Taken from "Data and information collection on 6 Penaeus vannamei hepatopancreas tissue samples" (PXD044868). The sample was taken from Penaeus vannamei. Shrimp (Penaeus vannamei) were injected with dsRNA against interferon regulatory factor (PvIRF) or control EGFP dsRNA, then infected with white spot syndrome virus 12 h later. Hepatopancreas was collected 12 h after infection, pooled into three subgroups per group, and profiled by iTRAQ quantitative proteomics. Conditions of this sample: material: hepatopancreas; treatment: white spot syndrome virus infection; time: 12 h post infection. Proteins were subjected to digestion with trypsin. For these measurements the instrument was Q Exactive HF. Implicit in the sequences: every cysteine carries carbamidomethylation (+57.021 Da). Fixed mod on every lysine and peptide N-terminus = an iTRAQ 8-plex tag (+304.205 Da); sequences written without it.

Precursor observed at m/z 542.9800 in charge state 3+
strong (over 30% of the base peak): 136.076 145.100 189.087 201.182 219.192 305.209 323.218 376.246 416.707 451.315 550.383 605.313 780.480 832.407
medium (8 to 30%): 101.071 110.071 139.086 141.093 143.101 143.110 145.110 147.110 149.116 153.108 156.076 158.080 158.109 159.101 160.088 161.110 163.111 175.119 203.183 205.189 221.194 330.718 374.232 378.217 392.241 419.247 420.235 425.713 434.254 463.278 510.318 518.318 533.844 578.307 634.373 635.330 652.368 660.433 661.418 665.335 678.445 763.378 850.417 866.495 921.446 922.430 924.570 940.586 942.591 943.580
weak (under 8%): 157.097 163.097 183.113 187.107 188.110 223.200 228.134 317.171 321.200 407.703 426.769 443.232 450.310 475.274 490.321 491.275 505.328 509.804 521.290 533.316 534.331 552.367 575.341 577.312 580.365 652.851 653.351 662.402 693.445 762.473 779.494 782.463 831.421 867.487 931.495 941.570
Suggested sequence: ASDGQSVQVK (99%)
Mods: only the fixed ones | Chemical formula: C55[13C]14H119N19[15N]2O23 | Cleavages seen: 9 of 9 | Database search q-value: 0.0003 | Taxon: Penaeus vannamei | Measured neutral mass: 1625.918 Da
Annotation: 451.32 -> y1; 550.38 -> y2; 678.45 -> y3; 376.25 -> b1; 463.28 -> b2; 578.31 -> b3; 635.33 -> b4; 763.38 -> b5; 850.42 -> b6; 660.43 -> y3-H2O; 661.42 -> y3-NH3; 832.41 -> b6-H2O; 101.07 -> Imm-Q; 305.21 -> tag ion